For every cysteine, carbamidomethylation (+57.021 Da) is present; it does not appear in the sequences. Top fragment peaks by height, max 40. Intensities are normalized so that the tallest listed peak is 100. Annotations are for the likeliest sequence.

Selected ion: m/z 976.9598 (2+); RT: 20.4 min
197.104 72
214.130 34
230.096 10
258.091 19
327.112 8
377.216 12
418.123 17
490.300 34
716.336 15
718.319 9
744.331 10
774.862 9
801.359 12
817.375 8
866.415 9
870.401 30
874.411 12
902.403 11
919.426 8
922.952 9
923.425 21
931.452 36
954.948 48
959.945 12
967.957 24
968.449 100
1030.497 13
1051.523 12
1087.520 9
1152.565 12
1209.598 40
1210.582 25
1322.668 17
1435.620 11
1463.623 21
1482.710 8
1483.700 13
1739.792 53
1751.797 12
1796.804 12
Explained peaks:
197.10,b2-NH3
214.13,b2
230.10,int PC-CO
258.09,int PC
377.22,y3
418.12,int PCC
490.30,y4
716.34,a6
744.33,b6
801.36,b7
866.42,y7
870.40,y15²⁺
874.41,a8
902.40,b8
923.43,y8
967.96,p-H2O²⁺
968.45,p-NH3²⁺
1030.50,b9
1051.52,y9
1087.52,b10
1152.57,y10
1209.60,y11
1322.67,y12
1435.62,a13
1463.62,b13
1482.71,y13
1739.79,y15
Likeliest peptide: GRPCCIGTKGSCEITTR, 0.99
PTMs: only the fixed ones
Molecular formula: C76H133N27O27S3
Calculated mass: 1951.9026 Da
Share of listed intensity explained: 75%
Cleavages seen: 10 of 16
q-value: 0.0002
Taxon: Homo sapiens
Measured neutral mass: 1951.905 Da

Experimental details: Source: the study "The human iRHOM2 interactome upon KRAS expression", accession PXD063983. This sample is of Homo sapiens origin. Recorded for this sample: material: cells (anti-HA immunoprecipitate); genotype: HA-iRhom2 wild type; treatment: KRAS G12V expression; medium: DMEM high glucose with 10% FBS; extract: anti-HA pull-down, on-bead tryptic digest. The digest was prepared with trypsin. Which instrument and fragmentation? Q Exactive and HCD.